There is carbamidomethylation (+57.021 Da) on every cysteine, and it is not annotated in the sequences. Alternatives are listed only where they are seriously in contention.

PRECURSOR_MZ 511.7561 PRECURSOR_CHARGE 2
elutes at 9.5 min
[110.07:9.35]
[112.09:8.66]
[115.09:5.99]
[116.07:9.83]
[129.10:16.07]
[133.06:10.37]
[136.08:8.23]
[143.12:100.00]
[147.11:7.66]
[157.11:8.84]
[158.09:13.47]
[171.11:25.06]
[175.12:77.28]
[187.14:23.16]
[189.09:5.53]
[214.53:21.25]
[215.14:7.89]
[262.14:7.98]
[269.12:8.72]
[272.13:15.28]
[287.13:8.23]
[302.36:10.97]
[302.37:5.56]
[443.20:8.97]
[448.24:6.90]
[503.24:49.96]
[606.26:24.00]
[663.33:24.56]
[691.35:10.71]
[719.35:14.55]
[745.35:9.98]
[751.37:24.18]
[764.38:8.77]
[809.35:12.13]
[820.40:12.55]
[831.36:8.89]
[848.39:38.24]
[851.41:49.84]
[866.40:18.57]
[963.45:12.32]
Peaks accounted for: 175.12: y(1) | 503.24: p-NH3++ | 848.39: b(7) | 751.37: y(6) | 606.26: b(5) | 866.40: y(7) | 272.13: b(2) | 719.35: b(6) | 158.09: y(1)-NH3 | 820.40: a(7) | 691.35: a(6) | 443.20: b(4) | 831.36: b(7)-NH3 | 157.11: y(1)-H2O | 112.09: R-NH3 immonium | 136.08: Y immonium | 287.13: y(2)-NH3
Sequences that fit:
#1 RDGNYIER (99%)
Elemental formula: C42H67N15O15; Monoisotopic mass: 1021.4941 Da; Mass error: +3.5 ppm; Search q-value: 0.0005; Protein match: Small ribosomal subunit protein bS16 (rpsP, Q5ZYH3); Position in protein: 28-35
Probably mixed in: GISTSQSVDK, charge 2, m/z 511.26; its peaks: 147.11: y(1) | 171.11: b(2) | 262.14: y(2) | 448.24: y(4) | 663.33: y(6) | 764.38: y(7) | 851.41: y(8)

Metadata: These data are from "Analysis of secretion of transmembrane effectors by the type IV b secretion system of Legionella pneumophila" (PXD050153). The material is from Legionella pneumophila. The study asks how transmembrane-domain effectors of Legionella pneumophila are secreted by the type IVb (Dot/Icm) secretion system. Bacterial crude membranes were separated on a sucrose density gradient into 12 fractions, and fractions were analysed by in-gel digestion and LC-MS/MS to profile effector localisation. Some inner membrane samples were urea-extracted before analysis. Enzyme used for proteolysis: trypsin. Acquisition details: instrument Q Exactive, fragmentation HCD.